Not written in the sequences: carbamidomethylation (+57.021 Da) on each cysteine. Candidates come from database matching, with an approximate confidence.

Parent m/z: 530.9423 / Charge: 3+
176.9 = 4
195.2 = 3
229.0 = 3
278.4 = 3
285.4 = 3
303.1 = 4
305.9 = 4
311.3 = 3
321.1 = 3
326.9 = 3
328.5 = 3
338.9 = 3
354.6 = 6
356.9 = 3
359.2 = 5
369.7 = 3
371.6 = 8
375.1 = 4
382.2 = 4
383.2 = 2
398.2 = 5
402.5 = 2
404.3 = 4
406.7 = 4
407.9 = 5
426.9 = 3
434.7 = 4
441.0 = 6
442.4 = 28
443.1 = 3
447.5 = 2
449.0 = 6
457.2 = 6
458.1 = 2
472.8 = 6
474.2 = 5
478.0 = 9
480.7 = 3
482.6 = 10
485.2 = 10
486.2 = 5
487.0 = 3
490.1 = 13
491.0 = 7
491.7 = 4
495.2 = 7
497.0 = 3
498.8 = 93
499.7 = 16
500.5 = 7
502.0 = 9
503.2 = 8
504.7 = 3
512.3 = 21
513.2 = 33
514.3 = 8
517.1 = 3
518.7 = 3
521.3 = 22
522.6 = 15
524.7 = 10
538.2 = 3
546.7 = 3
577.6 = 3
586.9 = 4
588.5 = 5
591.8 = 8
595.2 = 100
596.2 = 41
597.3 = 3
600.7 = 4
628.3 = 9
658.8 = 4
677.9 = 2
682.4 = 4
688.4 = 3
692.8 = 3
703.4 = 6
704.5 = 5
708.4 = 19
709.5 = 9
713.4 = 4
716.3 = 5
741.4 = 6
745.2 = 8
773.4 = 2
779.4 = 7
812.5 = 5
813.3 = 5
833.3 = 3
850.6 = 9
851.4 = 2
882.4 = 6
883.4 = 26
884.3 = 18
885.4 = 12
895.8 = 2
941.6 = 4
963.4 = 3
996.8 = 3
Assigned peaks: 538.2 (y4), 595.2 (y5 +G), 708.4 (y6 +L), 779.4 (y7 +A), 850.6 (y8 +A), 963.4 (y9 +L), 482.6 (y9²⁺), 628.3 (b7), 741.4 (b8 +L), 371.6 (b8²⁺), 812.5 (b9 +A), 883.4 (b10 +A), 442.4 (b10²⁺), 498.8 (b11²⁺ +L), 521.3 (y4-NH3), 512.3 (b6-NH3), 591.8 (b13-H2O²⁺), 596.2 (y5 13C), 709.5 (y6 13C), 884.3 (b10 13C)
Putative peptide: GSAGQQVLAALGFDEK
Confidence in the match: 99%
Modified residues: none
Elemental formula: C69H111N19O24
Calculated monoisotopic mass: 1589.8049 Da
Precursor mass error: +0.1 ppm
Share of listed intensity explained: 52%
Bonds covered: 6 of 15
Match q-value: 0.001
From protein: Clp R domain-containing protein (KP509_02G099200, A0A8T2VKI1)
Residues: 224-239
Organism: Ceratopteris richardii
Neutral mass: 1589.805 Da
Stretches of unproven order: G1-V7, F13-K16

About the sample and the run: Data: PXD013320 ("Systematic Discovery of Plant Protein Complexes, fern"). Taxonomy: Ceratopteris richardii. The proteins had been digested by trypsin. Data were collected on Orbitrap Fusion. The fragment scans are low resolution (about ±0.5 m/z).